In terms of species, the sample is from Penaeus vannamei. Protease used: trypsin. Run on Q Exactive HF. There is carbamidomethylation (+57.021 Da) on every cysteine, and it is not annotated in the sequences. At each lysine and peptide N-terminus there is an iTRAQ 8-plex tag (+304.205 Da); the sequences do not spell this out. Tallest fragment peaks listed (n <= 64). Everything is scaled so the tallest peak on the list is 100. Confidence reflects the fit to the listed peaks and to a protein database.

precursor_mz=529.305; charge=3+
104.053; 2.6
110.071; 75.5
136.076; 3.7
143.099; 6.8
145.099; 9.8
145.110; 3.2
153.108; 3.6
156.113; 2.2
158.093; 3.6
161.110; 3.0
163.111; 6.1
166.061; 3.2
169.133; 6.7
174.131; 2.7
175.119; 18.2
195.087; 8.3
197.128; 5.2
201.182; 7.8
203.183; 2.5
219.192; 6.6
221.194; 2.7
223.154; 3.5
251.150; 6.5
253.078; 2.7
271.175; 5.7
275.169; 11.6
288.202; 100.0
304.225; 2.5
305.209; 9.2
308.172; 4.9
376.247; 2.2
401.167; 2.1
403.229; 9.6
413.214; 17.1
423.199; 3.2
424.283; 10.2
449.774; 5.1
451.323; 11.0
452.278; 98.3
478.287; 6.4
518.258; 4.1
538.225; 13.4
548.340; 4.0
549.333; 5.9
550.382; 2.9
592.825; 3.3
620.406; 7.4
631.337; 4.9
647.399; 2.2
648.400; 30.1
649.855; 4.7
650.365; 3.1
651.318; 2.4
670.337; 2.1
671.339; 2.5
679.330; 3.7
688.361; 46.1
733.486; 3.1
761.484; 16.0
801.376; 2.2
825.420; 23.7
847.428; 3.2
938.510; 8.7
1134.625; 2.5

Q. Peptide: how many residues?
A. Length: 11 residues.

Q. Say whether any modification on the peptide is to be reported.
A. Nope.

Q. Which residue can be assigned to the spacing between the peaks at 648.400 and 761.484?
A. They sit 113.084 apart, and that matches leucine or isoleucine (L/I) (residue mass 113.084).

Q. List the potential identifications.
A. FPVLHGIDDLR (very high, 99%)

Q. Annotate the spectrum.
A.
110.071: imm. H
158.093: y(1)-NH3
169.133: internal-PV-CO
175.119: y(1)
195.087: internal-HG
197.128: internal-PV
223.154: internal-LH-CO
251.150: internal-LH
271.175: y(2)-NH3
288.202: y(2)
308.172: internal-LHG
401.167: internal-GIDD
403.229: y(3)
413.214: y(7)^2
423.199: internal-HGID
424.283: a(1)
449.774: b(5)^2
452.278: b(1)
478.287: b(6)^2
518.258: y(4)
549.333: b(2)
620.406: a(3)
631.337: y(5)
648.400: b(3)
649.855: b(9)^2
671.339: y(6)-NH3
688.361: y(6)
733.486: a(4)
761.484: b(4)
825.420: y(7)
938.510: y(8)
1134.625: y(10)

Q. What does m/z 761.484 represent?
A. Assignment for m/z 761.484: b(4), i.e. the first 4 residues (FPVL), charge 1+.

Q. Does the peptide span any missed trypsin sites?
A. Count: 0.

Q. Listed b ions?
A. b1, b2, b3, b4, b5, b6 and b9.

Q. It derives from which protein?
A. Sorbitol dehydrogenase (C7M84_011997, A0A3R7SPP5), residues 4 to 14.